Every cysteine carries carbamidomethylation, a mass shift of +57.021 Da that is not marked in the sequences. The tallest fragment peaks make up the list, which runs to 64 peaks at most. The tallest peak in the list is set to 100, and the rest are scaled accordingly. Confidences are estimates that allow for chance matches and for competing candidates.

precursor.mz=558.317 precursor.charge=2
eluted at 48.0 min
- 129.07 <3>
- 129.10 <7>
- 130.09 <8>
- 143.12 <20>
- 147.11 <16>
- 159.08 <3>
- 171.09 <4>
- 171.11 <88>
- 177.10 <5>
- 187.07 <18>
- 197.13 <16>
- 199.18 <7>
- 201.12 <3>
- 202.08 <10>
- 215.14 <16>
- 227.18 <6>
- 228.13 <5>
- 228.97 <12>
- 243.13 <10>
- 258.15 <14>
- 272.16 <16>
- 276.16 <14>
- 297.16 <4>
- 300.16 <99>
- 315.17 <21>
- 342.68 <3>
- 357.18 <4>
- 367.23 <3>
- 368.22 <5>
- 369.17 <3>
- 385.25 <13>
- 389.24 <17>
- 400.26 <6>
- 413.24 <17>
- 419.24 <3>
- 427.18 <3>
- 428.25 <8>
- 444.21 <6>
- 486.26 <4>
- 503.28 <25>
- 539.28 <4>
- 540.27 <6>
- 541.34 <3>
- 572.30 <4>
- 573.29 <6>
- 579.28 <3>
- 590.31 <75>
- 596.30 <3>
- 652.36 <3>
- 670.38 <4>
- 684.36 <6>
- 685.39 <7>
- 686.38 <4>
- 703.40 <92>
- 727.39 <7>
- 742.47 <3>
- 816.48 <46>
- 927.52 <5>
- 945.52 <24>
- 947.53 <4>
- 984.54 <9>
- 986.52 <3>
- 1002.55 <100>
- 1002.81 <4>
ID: IGEILSNLEK
Estimated probability: 99%
Mods: none
Calculated monoisotopic mass: 1114.6234 Da
Matched intensity: 88%
Bond coverage: 9 of 9
Measured neutral mass: 1114.619 Da
Order not shown by the fragments: none
What each peak is: y1-18 129.10; y1-17 130.09; a2 143.12; y1 147.11; int(GE-28) 159.08; b2 171.11; int(GE) 187.07; int(IL-28) 199.18; int(LS) 201.12; int(SN) 202.08; int(EI-28) 215.14; int(IL) 227.18; int(NL) 228.13; int(EI) 243.13; y2-18 258.15; a3 272.16; y2 276.16; int(LSN-18) 297.16; b3 300.16; int(LSN) 315.17; int(NLE) 357.18; a4 385.25; y3 389.24; b4 413.24; int(ILSN) 428.25; int(SNLE) 444.21; y4-17 486.26; y4 503.28; y5-18 572.30; y5-17 573.29; y5 590.31; y6-18 685.39; y6 703.40; b7 727.39; y7 816.48; y8-18 927.52; y8 945.52; y9-18 984.54; y9 1002.55

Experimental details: Sample details: organism: Metallosphaera javensis; material: whole cells; treatment: none (host monoculture). Enzyme used for proteolysis: trypsin. Mass spectrometer: Orbitrap Exploris 480. Fragmentation method: HCD.